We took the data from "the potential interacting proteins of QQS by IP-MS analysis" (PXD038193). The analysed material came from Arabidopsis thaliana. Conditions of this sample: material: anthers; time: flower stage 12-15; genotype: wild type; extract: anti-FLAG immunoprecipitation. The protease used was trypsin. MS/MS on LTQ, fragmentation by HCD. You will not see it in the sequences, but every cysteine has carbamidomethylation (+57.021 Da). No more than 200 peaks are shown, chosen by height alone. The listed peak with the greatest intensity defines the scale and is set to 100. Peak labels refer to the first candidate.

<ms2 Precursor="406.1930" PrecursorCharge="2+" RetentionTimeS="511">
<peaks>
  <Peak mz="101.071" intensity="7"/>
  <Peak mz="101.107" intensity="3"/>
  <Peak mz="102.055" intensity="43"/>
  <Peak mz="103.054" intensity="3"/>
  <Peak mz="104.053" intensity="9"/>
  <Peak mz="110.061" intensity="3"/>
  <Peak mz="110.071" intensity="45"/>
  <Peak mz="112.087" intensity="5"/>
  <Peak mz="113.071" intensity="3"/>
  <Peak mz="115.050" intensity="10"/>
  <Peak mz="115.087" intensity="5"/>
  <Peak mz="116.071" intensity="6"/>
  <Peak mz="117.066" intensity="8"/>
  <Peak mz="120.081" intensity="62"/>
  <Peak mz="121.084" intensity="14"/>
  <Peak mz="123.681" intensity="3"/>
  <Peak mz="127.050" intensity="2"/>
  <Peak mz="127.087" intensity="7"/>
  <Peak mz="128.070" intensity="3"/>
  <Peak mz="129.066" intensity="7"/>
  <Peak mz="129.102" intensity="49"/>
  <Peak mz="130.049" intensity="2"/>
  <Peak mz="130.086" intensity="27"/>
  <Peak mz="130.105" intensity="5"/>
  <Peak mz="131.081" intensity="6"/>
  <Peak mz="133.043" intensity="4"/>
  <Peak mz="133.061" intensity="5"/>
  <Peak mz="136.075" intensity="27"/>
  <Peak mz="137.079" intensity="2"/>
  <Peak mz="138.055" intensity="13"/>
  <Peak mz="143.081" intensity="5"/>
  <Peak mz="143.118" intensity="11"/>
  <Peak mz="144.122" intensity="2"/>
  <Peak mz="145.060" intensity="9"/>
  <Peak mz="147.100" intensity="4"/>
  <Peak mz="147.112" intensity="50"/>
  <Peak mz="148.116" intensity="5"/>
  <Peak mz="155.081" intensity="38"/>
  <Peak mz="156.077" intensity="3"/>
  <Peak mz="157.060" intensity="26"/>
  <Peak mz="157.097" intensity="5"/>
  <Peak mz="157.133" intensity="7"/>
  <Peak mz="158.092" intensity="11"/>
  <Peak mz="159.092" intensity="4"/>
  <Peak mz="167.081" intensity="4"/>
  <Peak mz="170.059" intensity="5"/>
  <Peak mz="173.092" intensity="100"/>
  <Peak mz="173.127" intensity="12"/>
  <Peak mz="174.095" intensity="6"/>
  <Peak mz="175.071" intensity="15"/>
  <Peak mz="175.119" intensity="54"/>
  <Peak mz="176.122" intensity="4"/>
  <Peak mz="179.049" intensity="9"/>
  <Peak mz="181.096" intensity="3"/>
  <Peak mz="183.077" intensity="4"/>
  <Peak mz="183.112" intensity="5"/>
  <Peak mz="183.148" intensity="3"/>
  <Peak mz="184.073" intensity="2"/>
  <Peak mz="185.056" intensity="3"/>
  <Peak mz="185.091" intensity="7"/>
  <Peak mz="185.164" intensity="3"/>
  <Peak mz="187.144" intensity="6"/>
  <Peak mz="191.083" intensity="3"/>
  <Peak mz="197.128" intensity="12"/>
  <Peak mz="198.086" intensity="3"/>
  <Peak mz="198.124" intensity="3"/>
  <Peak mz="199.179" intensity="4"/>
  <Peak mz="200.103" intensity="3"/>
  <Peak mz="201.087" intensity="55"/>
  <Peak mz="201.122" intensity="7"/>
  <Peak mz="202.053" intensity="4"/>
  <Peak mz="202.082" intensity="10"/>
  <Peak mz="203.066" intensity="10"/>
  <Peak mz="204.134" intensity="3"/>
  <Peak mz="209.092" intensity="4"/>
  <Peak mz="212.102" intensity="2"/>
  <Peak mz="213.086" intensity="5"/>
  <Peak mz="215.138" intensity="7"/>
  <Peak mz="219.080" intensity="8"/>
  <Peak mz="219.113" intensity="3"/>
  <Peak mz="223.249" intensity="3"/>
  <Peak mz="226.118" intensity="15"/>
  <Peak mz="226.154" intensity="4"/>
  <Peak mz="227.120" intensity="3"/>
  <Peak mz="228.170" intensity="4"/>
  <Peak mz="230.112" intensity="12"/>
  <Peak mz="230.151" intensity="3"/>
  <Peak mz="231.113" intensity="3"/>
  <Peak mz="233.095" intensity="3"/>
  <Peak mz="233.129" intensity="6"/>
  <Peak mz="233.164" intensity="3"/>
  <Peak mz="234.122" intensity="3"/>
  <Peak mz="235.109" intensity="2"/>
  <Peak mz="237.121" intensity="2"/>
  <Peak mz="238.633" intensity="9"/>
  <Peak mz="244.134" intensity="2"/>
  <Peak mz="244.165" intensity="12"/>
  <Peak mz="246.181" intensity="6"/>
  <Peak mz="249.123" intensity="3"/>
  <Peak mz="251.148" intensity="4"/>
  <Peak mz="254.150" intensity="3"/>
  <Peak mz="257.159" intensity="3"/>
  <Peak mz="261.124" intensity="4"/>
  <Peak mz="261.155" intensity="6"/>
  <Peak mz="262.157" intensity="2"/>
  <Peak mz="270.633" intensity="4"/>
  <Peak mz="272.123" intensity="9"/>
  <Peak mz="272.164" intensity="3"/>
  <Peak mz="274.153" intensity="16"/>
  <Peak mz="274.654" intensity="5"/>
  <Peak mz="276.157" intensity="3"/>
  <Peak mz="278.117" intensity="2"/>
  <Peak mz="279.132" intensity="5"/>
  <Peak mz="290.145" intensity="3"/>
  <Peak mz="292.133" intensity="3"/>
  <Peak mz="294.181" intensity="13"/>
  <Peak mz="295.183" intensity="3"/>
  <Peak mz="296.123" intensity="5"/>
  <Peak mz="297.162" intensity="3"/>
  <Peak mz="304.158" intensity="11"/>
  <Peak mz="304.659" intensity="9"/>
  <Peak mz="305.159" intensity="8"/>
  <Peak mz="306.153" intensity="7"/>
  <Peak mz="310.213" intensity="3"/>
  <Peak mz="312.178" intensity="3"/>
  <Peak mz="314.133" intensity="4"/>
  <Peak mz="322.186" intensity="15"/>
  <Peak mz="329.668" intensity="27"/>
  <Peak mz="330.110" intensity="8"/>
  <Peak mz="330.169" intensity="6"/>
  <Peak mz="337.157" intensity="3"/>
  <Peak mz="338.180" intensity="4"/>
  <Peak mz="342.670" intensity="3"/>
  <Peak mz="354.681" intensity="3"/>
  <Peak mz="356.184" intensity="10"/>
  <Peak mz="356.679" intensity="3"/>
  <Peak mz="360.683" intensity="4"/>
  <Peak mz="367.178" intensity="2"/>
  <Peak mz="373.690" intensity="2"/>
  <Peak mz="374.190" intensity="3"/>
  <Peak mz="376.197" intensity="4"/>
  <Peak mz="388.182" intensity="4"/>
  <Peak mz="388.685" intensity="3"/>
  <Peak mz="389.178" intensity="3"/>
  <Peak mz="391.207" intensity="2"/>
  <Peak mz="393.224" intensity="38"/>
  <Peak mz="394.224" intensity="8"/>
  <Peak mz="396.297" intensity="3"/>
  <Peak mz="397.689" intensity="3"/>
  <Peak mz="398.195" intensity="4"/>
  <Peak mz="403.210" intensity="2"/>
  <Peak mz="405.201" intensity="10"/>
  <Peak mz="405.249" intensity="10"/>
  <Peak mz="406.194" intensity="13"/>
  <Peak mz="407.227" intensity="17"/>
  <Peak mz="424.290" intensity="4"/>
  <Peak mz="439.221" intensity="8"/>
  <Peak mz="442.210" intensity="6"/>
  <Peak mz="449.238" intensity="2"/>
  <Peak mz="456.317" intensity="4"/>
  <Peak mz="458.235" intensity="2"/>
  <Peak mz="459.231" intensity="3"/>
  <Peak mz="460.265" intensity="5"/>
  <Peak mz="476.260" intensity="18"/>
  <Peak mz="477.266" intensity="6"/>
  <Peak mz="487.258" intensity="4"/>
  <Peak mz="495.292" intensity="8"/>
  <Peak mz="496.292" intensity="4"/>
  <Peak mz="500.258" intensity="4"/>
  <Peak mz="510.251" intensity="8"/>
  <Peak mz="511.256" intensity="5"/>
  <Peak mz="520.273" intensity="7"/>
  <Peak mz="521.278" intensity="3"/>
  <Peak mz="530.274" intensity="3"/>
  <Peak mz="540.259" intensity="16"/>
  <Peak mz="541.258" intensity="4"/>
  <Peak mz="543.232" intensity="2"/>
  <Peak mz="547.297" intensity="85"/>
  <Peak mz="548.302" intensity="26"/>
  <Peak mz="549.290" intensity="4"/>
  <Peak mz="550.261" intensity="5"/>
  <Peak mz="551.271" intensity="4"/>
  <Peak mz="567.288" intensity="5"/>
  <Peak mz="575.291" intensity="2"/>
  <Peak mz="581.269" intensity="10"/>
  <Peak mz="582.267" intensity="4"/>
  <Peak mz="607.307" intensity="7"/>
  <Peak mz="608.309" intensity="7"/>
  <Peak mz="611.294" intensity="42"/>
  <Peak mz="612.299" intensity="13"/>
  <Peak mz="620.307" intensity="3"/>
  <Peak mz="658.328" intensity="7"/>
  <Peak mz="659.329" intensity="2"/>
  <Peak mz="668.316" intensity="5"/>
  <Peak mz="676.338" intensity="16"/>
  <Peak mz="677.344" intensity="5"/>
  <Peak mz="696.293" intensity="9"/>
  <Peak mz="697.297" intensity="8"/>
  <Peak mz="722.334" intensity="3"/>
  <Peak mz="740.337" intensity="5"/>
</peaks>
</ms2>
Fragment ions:
a2	173.092
y5-64	547.297
F immonium	120.081
b2	201.087
y1	175.119
E immonium	102.055
y5	611.294
y3	393.224
y5-64 M+1	548.302
y4-64	476.260
y5-64^2	274.153
y6-64	676.338
y4	540.259
y2	322.186
F immonium M+1	121.084
y5 M+1	612.299
y1-17	158.092
M immonium	104.053
y4-64^2	238.633
b3	272.123
y3 M+1	394.224
y5^2	306.153
a2 M+1	174.095
y4-64 M+1	477.266
y6	740.337
y6-64 M+1	677.344
y5-64^2 M+1	274.654
R-17 immonium	112.087
y1 M+1	176.122
y3-17	376.197
b2-18	183.077
y4^2	270.633
y4 M+1	541.258
parent-64^2	374.190
y6-18	722.334
Match: AEAM[Oxidation]AFR 99%
Formula: C34H54N10O11S
Precursor mass error: +2.5 ppm
Intensity explained: 40%
Bond coverage: 6 of 6
Protein match: DNA repair RAD52-like protein 1, mitochondrial (RAD52-1, Q9FVV7)
Protein positions: 152-158
Species: Arabidopsis thaliana
Precursor neutral mass: 810.371 Da
Residues whose order the peaks leave open: none